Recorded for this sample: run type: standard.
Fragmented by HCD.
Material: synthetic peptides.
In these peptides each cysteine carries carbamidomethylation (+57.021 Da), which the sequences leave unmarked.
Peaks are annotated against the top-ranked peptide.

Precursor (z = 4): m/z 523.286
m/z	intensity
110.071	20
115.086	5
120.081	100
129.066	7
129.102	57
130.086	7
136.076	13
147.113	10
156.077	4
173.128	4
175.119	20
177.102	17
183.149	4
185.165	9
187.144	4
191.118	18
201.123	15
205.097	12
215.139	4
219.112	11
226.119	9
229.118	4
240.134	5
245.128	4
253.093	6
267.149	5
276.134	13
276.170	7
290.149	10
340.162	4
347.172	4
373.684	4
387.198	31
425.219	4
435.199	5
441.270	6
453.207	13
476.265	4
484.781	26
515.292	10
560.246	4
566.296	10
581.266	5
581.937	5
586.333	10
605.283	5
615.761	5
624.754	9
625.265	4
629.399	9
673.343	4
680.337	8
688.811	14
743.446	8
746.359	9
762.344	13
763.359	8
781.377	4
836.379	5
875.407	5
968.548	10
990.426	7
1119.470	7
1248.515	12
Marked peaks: 147.11 y1; 629.40 y6; 743.45 y7; 968.55 y9; 484.78 y9++; 253.09 b2; 453.21 b4; 566.30 b5; 680.34 b6; 781.38 b7; 129.10 y1-H2O; 130.09 y1-NH3; 476.27 y9-NH3++; 435.20 b4-H2O; 763.36 b7-H2O; 340.16 internal-PQN; 110.07 imm H
Call: HDSILNTIDIPQNPKVGTK (99%)
Elemental formula: C91H152N26O30; Share of listed intensity explained: 30%; Bonds covered: 9 of 18